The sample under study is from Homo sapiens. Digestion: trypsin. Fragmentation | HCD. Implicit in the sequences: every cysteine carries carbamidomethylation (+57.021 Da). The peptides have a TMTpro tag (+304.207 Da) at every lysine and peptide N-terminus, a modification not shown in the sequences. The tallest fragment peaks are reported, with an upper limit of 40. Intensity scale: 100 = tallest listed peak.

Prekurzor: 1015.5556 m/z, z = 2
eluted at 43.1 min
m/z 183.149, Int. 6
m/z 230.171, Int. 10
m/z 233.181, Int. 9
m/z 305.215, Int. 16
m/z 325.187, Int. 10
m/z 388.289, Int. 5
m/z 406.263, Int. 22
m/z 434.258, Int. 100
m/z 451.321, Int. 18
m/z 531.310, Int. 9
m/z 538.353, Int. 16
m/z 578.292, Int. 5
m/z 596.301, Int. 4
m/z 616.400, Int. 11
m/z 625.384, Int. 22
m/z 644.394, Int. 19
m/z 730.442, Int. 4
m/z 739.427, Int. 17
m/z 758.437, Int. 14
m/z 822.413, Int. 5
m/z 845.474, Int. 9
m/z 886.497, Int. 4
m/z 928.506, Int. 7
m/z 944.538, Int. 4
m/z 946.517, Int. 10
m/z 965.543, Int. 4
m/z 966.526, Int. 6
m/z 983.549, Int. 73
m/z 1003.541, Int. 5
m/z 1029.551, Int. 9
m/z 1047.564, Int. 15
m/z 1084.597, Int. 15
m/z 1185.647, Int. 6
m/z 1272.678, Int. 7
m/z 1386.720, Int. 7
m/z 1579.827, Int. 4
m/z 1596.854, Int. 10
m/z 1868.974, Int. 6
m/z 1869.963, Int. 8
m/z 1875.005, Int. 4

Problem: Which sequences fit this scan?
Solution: EPINSTTPFNSSK
Confidence: firm, 99%

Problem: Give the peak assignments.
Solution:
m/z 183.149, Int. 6 ?
m/z 230.171, Int. 10 ?
m/z 233.181, Int. 9 ?
m/z 305.215, Int. 16 cleaved tag
m/z 325.187, Int. 10 PIN internal
m/z 388.289, Int. 5 ?
m/z 406.263, Int. 22 a1
m/z 434.258, Int. 100 b1
m/z 451.321, Int. 18 y1
m/z 531.310, Int. 9 b2
m/z 538.353, Int. 16 y2
m/z 578.292, Int. 5 ?
m/z 596.301, Int. 4 ?
m/z 616.400, Int. 11 a3
m/z 625.384, Int. 22 y3
m/z 644.394, Int. 19 b3
m/z 730.442, Int. 4 a4
m/z 739.427, Int. 17 y4
m/z 758.437, Int. 14 b4
m/z 822.413, Int. 5 ?
m/z 845.474, Int. 9 b5
m/z 886.497, Int. 4 y5
m/z 928.506, Int. 7 b6-H2O
m/z 944.538, Int. 4 ?
m/z 946.517, Int. 10 b6
m/z 965.543, Int. 4 y6-H2O
m/z 966.526, Int. 6 y6-NH3
m/z 983.549, Int. 73 y6
m/z 1003.541, Int. 5 ?
m/z 1029.551, Int. 9 b7-H2O
m/z 1047.564, Int. 15 b7
m/z 1084.597, Int. 15 y7
m/z 1185.647, Int. 6 y8
m/z 1272.678, Int. 7 y9
m/z 1386.720, Int. 7 y10
m/z 1579.827, Int. 4 y12-NH3
m/z 1596.854, Int. 10 y12
m/z 1868.974, Int. 6 ?
m/z 1869.963, Int. 8 ?
m/z 1875.005, Int. 4 ?

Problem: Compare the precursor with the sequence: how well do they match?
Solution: Referenced to the computed m/z of 1015.5561, the error is -0.5 ppm.

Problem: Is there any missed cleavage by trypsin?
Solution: No site was missed.

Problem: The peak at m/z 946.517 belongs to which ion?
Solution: Ion: b6. m/z: 946.517. Corresponds to the first 6 residues (EPINST), charge 1+.

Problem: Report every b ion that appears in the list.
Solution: b1, b2, b3, b4, b5, b6 and b7.